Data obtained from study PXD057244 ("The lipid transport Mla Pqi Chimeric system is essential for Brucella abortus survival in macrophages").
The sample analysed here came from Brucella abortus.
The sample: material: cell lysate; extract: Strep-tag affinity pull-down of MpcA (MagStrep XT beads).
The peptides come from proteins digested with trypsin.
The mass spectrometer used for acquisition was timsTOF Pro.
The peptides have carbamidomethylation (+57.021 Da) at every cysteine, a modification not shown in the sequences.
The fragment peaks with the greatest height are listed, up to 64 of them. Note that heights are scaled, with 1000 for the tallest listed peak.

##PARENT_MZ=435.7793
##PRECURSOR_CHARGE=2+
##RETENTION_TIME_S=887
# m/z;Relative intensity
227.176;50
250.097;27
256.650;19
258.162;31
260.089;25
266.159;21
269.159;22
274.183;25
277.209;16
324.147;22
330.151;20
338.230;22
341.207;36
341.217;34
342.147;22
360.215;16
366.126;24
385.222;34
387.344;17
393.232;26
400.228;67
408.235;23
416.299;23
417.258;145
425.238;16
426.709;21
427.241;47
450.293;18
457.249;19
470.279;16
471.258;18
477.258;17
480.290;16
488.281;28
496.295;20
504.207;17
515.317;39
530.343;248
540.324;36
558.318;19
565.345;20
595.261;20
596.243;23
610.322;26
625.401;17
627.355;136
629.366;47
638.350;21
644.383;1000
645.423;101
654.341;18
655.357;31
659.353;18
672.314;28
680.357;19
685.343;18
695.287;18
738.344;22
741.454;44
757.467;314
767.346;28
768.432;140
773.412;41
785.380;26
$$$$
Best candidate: IINIGGKR (90%)
Mods: none
Formula: C38H71N13O10
Mass error: -0.7 ppm
Explained intensity: 56%
Bond coverage: 4 of 7
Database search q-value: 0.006
Precursor neutral mass: 869.544 Da
Order taken from the database: G5-R8
Fragment matches: 417.258 y4 | 530.343 y5 | 644.383 y6 | 757.467 y7 | 227.176 b2 | 341.217 b3 | 400.228 y4-NH3 | 627.355 y6-NH3